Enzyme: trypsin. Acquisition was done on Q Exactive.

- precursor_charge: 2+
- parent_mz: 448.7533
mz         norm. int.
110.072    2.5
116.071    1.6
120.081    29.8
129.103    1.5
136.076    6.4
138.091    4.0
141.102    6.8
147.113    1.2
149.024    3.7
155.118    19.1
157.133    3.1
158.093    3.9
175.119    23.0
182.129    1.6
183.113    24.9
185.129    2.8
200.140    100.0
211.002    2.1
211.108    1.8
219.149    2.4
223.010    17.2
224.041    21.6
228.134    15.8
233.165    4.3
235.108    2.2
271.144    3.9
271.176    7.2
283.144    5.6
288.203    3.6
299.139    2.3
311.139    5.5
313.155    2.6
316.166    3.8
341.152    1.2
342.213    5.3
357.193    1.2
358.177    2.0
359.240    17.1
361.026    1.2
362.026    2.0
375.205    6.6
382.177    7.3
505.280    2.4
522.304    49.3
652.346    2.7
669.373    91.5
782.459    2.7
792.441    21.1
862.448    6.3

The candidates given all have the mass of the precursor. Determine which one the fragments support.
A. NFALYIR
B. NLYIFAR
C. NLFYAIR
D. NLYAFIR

Choice C (NLFYAIR).

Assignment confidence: 0.99
Annotation:
m/z 200.140: a2+
m/z 669.373: y5+
m/z 522.304: y4+
m/z 120.081: imm(F)
m/z 175.119: y1+
m/z 359.240: y3+
m/z 228.134: b2+
m/z 382.177: FYA internal
m/z 271.176: y2-NH3+
m/z 375.205: b3+
m/z 136.076: imm(Y)
m/z 283.144: FY-CO internal
m/z 311.139: FY internal
m/z 342.213: y3-NH3+
m/z 158.093: y1-NH3+
m/z 288.203: y2+
m/z 157.133: AI-CO internal
m/z 185.129: AI internal
m/z 782.459: y6+
m/z 652.346: y5-NH3+
m/z 505.280: y4-NH3+
m/z 235.108: YA internal
m/z 358.177: b3-NH3+
m/z 211.108: b2-NH3+
m/z 357.193: b3-H2O+